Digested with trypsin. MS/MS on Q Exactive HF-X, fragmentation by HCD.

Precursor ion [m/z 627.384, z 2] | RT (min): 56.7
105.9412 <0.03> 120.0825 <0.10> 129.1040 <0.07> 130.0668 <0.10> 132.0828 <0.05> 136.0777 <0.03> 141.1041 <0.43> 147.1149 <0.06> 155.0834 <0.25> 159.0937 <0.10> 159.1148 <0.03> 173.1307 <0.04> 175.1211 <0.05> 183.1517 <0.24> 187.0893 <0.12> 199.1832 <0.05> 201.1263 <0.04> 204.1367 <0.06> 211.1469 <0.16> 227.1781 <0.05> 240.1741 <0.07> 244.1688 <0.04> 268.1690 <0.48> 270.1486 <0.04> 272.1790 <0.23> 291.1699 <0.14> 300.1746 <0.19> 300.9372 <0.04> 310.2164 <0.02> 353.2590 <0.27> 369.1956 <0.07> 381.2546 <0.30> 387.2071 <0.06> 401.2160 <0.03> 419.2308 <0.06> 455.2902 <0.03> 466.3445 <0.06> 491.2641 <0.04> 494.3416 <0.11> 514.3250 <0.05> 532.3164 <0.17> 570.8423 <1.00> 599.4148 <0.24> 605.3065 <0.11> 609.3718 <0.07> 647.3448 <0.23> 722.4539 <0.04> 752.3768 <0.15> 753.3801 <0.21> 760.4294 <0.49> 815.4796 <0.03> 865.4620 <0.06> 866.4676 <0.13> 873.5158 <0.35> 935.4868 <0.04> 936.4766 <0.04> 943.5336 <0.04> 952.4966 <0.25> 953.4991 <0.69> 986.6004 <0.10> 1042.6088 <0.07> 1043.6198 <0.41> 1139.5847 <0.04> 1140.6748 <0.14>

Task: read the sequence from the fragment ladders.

The precursor, m/z 627.384 with charge state 2+, has neutral mass 1252.753 Da.

Reading from the C-terminal end, the y series starts at water plus a proton (19.018):
y1 147.1149: +128.0971 = K
y2 204.1367: +57.0218 = G
y3 291.1699: +87.0332 = S
y4 419.2308: +128.0609 = Q
y5 532.3164: +113.0856 = L/I
y6 647.3448: +115.0284 = D
y7 760.4294: +113.0846 = L/I
y8 873.5158: +113.0864 = L/I
y9 986.6004: +113.0846 = L/I
y10 1043.6198: +57.0194 = G
y11 1140.6748: +97.0550 = P
Gap from the last y ion to MH+: 113.09 = L/I

With a proton (1.007) as the starting point, the b ladder from the N-terminus reads:
b2 211.1469: +210.1396 = maybe L/I + P; order not shown
b3 268.1690: +57.0221 = G
b4 381.2546: +113.0856 = L/I
b5 494.3416: +113.0870 = L/I
b7 722.4539: +228.1123 = maybe D + L/I, or E + V, or M + P; order not shown

For the matched peptide, IPGLILDLQSGK, the calculated mass is 1252.739 Da. Note that the steps do not separate L from I.

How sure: 0.99
Ion assignments: 129.1040: y1-H2O; 147.1149: y1; 155.0834: internal PG; 183.1517: a2; 199.1832: internal LI-CO; 204.1367: y2; 211.1469: b2; 227.1781: internal LI; 240.1741: a3; 268.1690: b3; 291.1699: y3; 353.2590: a4; 381.2546: b4; 401.2160: y4-H2O; 419.2308: y4; 455.2902: internal LILD; 466.3445: a5; 494.3416: b5; 532.3164: y5; 570.8423: y11^2; 609.3718: internal PGLILD; 647.3448: y6; 722.4539: b7; 760.4294: y7; 873.5158: y8; 986.6004: y9; 1043.6198: y10; 1140.6748: y11
Probable second peptide in the scan: LWSLFNTTNR (2+), giving 175.1211: y1; 300.1746: b2; 387.2071: b3; 491.2641: y4; 605.3065: y5; 752.3768: y6; 865.4620: y7; 952.4966: y8